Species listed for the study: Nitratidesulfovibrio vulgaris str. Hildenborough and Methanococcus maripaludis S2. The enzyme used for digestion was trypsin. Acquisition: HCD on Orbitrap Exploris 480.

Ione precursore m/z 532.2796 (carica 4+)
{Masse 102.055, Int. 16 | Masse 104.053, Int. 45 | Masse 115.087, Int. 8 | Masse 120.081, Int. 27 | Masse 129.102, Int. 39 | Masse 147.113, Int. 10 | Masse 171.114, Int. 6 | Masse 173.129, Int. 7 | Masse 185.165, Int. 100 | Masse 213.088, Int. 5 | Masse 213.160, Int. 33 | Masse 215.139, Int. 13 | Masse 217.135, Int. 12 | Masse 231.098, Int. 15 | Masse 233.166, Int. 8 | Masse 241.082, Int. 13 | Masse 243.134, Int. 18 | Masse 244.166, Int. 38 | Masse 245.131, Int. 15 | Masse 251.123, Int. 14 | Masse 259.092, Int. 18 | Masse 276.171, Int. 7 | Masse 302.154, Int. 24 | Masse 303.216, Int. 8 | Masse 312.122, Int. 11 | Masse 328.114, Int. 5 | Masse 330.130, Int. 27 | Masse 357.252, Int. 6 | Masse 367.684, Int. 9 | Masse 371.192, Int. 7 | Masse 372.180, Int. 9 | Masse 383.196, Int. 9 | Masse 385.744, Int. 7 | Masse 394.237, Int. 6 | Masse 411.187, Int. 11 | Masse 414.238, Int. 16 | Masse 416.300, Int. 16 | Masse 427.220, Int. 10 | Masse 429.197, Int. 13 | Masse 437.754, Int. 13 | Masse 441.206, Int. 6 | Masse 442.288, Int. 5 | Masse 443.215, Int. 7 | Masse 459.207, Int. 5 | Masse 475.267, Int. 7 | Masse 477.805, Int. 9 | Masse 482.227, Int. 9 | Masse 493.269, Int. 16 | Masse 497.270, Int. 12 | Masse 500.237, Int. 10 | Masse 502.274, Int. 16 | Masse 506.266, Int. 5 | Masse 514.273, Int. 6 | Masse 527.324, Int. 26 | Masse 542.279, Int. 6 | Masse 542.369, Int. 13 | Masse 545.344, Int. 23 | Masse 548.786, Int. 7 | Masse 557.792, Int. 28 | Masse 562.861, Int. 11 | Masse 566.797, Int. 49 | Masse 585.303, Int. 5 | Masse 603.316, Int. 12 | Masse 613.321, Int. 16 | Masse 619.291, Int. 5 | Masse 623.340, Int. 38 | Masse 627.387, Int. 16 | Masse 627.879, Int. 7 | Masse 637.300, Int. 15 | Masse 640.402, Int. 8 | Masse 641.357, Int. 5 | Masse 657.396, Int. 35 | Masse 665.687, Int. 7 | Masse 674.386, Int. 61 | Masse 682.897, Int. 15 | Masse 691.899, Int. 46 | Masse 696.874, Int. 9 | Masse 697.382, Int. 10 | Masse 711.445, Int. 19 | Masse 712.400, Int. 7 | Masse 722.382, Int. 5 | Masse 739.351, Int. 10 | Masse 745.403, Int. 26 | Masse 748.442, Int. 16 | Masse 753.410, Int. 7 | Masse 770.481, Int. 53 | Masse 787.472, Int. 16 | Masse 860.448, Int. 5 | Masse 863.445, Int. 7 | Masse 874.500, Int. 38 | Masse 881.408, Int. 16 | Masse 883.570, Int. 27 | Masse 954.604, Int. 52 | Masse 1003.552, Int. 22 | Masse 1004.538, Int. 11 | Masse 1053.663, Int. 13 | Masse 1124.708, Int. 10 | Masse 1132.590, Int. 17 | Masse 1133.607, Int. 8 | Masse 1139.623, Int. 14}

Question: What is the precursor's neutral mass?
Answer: 2125.089 Da, obtained as 4 × (m/z − 1.00728).

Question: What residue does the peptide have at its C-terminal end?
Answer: K (lysine).

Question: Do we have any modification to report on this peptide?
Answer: No, there is none to report.

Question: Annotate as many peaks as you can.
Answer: 147.113 = y1 +K, 303.216 = y2 +R, 416.300 = y3 +I, 545.344 = y4 +E, 674.386 = y5 +E, 787.472 = y6 +I, 394.237 = y6++, 874.500 = y7 +S, 437.754 = y7++, 1003.552 = y8 +E, 502.274 = y8++, 1132.590 = y9 +E, 566.797 = y9++, 623.340 = y10++ +I, 696.874 = y11++ +F, 745.403 = y12++ +P, 497.270 = y12+++, 860.448 = y14++ +TE, 665.687 = y16+++ +FK, 637.300 = b5, 367.684 = b6++ +P, 129.102 = y1-H2O, 527.324 = y4-H2O, 493.269 = y8-H2O++, 557.792 = y9-H2O++, 619.291 = b5-H2O, 251.123 = a2, 372.180 = internal-IEE, 459.207 = internal-IEES, 506.266 = internal-FKTE, 102.055 = immonium E, 104.053 = immonium M, 120.081 = immonium F, 697.382 = y11++ iso1

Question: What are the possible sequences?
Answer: MFKTEPFIEESIEEIRK [very strong, 99%]
Likely also present: VIEEAVAIIDGKIPK/3 at m/z 532.32, with 213.160 = b2, 244.166 = y2, 357.252 = y3, 542.369 = y5, 641.357 = b6, 657.396 = y6, 770.481 = y7, 883.570 = y8, 954.604 = y9, 1053.663 = y10, 1124.708 = y11